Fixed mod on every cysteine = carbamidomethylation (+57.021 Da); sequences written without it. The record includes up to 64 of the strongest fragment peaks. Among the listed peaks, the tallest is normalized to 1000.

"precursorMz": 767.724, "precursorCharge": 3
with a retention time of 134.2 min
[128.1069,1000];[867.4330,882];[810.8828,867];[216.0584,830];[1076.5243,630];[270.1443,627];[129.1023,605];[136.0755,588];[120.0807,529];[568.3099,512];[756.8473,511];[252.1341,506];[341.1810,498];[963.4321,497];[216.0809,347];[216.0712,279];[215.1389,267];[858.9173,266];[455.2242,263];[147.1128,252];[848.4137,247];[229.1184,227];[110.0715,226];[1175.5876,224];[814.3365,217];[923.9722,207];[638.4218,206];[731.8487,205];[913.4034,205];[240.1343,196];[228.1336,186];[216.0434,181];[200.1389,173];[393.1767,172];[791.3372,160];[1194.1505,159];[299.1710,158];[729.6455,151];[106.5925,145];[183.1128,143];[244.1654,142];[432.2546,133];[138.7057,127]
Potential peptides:
#1 [+42.0106]-INANIIGTSAEVIDTAEDREK, probability 0.90
PTMs: acetylation on the N-terminus | Monoisotopic mass: 2300.1496 Da | Matched intensity: 61% | Cleavages seen: 12 of 20 | Measured neutral mass: 2300.150 Da | Order not shown by the fragments: I1-N2, G7-T8, S9-E11, T15-D18, R19-E20
Ion assignments: {"128.1069": "a1", "867.4330": "y16++", "810.8828": "y15++", "1076.5243": "y9", "270.1443": "b2", "129.1023": "y1-H2O", "568.3099": "b5", "252.1341": "b2-H2O", "341.1810": "b3", "963.4321": "y8", "858.9173": "y16-NH3++", "455.2242": "b4", "147.1128": "y1", "848.4137": "y7", "229.1184": "internal EV", "1175.5876": "y10", "923.9722": "y17++", "731.8487": "y13++", "228.1336": "internal NI", "200.1389": "internal NI-CO", "299.1710": "internal ANI", "432.2546": "y3"}

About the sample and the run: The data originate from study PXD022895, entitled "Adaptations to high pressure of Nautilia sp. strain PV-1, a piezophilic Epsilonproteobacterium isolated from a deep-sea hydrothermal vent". The sample material stems from Nautilia sp. PV-1. The study examines how hydrostatic pressure affects protein expression in a piezophilic, thermophilic, chemolithoautotrophic deep-sea vent bacterium. Cells were grown in a high-pressure continuous culture at high pressure (20 MPa) and low pressure, and in low-pressure batch culture, and compared by label-free spectral-counting proteomics with two biological and two technical replicates. Experimental condition: strain: PV-1; material: cells; genome: NZ_CP026530. Digest: trypsin. Instrument of acquisition: Q Exactive HF.